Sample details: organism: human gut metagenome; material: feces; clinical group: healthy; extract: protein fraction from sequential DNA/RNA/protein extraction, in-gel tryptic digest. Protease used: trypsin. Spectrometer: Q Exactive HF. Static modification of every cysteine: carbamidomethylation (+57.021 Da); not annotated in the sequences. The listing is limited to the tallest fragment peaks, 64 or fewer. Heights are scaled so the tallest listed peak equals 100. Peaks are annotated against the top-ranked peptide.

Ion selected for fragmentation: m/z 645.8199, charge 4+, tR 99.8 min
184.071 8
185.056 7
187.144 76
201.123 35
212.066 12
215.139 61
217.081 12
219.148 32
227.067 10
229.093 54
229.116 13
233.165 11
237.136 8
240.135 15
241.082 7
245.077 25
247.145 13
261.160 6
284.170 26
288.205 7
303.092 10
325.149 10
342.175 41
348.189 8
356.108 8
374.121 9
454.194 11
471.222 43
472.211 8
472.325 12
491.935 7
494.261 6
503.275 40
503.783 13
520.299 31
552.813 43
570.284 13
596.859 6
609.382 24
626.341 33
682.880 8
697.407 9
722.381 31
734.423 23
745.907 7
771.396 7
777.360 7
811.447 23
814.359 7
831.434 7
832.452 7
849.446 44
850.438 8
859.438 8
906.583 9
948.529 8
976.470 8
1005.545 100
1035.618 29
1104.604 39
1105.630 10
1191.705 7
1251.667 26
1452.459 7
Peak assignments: [(284.170, "y2"), (520.299, "y4"), (734.423, "y6"), (849.446, "y7"), (948.529, "y8"), (1005.545, "y9"), (503.275, "y9^2+"), (1104.604, "y10"), (552.813, "y10^2+"), (1251.667, "y11"), (626.341, "y11^2+"), (682.880, "y12^2+"), (229.093, "b2"), (342.175, "b3"), (471.222, "b4"), (570.284, "b5"), (814.359, "b7"), (831.434, "y7-18"), (494.261, "y9-18^2+"), (745.907, "y14-18^2+"), (212.066, "b2-17"), (325.149, "b3-17"), (454.194, "b4-17"), (187.144, "internal-TI-28"), (201.123, "internal-SL"), (215.139, "internal-TI"), (217.081, "internal-DT"), (219.148, "internal-FV-28"), (227.067, "internal-ED-18"), (229.116, "internal-EV"), (233.165, "internal-LF-28"), (245.077, "internal-ED"), (247.145, "internal-FV"), (261.160, "internal-LF"), (348.189, "internal-SLF")]
Plausible peptides:
1. NNLEVEDEEGSLFVGVDTIHVHK [firm, 99%]
Modifications: none; Formula: C112H174N30O40; Error: +0.1 ppm; Intensity explained: 75%; Cleavages seen: 14 of 22; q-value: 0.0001; Order taken from the database: E6-D7, E8-S11, T18-I19, H20-V21, H22-K23